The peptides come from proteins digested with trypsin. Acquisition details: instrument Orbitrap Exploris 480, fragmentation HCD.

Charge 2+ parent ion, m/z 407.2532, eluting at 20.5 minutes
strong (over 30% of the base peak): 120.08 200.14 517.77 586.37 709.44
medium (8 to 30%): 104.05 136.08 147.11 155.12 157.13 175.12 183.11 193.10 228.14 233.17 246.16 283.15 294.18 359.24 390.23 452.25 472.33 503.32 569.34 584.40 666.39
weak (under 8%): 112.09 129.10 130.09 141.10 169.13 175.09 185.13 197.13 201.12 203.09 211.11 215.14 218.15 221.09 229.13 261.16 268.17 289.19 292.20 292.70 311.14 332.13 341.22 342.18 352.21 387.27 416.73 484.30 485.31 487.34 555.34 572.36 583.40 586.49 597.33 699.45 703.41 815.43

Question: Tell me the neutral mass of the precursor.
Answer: 812.492 Da = 2 × (m/z − 1.00728).

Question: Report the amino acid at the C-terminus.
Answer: Arginine [R].

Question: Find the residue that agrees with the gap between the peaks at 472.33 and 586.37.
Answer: For a gap of 114.04, the match is asparagine (N), with residue mass 114.04.

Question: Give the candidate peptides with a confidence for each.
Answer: NINLIAR (confidence 99%)

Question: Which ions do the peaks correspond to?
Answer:
y1 +R 175.12
y2 +A 246.16
y3 +I 359.24
y4 +L 472.33
y5 +N 586.37
y6 +I 699.45
b2 +NI 228.14
b3 +N 342.18
y2-NH3 229.13
y5-NH3 569.34
b2-NH3 211.11
a2 200.14
int(INL) 341.22
Imm-R-NH3 112.09

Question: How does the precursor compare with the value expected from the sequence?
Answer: Theoretical m/z 407.2507; mass error +6.2 ppm.

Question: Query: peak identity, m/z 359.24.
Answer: m/z 359.24 is due to y3, that is, the last 3 residues (IAR), charge 1+.

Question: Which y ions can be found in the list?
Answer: y1, y2, y3, y4, y5 and y6.